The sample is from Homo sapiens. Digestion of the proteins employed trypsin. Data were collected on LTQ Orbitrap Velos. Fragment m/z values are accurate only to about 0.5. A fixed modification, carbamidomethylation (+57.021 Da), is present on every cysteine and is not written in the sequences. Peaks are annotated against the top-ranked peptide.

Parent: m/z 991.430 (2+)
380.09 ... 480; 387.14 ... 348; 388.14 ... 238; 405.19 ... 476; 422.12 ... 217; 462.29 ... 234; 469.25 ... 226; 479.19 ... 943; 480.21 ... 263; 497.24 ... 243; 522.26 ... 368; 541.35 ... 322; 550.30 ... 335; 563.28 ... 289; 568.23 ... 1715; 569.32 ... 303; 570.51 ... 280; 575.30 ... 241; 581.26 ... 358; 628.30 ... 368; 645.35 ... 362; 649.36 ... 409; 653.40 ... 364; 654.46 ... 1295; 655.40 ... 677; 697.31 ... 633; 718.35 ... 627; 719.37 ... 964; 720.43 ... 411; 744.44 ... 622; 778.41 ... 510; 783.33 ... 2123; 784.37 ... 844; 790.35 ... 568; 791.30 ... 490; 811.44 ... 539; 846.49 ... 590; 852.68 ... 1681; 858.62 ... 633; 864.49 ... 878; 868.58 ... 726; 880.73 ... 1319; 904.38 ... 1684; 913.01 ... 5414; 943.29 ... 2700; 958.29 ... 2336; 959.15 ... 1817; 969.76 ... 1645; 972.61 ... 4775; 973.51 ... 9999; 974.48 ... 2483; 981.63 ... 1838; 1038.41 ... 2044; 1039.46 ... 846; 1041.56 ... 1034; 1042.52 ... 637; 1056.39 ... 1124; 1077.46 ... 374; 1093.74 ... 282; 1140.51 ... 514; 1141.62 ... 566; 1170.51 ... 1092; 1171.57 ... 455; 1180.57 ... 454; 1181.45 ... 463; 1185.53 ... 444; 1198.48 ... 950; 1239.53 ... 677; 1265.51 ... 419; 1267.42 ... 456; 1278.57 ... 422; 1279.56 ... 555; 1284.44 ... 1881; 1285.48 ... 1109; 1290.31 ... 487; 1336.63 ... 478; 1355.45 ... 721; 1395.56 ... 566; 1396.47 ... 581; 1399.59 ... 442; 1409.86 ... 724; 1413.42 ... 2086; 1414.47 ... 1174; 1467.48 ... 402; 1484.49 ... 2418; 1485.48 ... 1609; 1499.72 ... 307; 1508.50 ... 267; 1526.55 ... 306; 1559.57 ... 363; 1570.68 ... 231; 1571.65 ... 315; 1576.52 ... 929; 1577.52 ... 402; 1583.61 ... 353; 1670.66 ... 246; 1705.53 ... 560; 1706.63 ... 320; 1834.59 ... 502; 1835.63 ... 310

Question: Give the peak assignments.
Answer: {"405.19": "y3", "568.23": "y4", "783.33": "y6", "943.29": "y7", "1056.39": "y8", "1170.51": "y9", "1284.44": "y10", "1413.42": "y11", "1484.49": "y12", "1583.61": "y13", "1670.66": "y14", "864.49": "y15++", "913.01": "y16++", "387.14": "y3-H2O", "1038.41": "y8-H2O", "1267.42": "y10-NH3", "1395.56": "y11-H2O", "1467.48": "y12-NH3", "1181.45": "b11-H2O", "1559.57": "b14-H2O", "784.37": "y6 isotope", "1171.57": "y9 isotope", "1285.48": "y10 isotope", "1485.48": "y12 isotope"}

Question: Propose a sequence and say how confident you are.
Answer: (carb)-NPGSVAENNLCSQYEEK
Estimated confidence: good, 90%